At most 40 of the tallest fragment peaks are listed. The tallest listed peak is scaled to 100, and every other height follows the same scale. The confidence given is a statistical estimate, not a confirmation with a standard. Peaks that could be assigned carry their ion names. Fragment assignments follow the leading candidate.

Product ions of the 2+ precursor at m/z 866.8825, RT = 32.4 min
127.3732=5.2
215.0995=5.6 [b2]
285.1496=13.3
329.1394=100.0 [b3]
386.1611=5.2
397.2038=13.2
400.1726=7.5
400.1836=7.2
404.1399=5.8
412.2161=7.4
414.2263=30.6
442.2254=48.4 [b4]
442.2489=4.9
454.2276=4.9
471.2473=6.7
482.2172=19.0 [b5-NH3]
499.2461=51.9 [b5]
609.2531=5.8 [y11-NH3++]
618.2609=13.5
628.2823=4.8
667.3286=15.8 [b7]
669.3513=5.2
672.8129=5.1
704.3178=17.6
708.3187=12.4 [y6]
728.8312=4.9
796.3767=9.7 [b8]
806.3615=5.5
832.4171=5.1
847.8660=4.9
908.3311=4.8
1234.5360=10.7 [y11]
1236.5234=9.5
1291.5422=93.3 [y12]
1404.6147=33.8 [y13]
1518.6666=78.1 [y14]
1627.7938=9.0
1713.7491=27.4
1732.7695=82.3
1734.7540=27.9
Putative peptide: DVNIGPAENDGEDLM[Oxidation]K
Conf.: 90%
Formula: C70H113N19O30S
Monoisotopic mass: 1731.7621 Da
Precursor mass error: -6.7 ppm
Share of listed intensity explained: 59%
Bond coverage: 7 of 15
Specificity: one end was not made by the enzyme
Residues the ladder does not order: D1-V2, P6-A7, N9-D10, G11-K16

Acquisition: Protein digestion was performed with trypsin.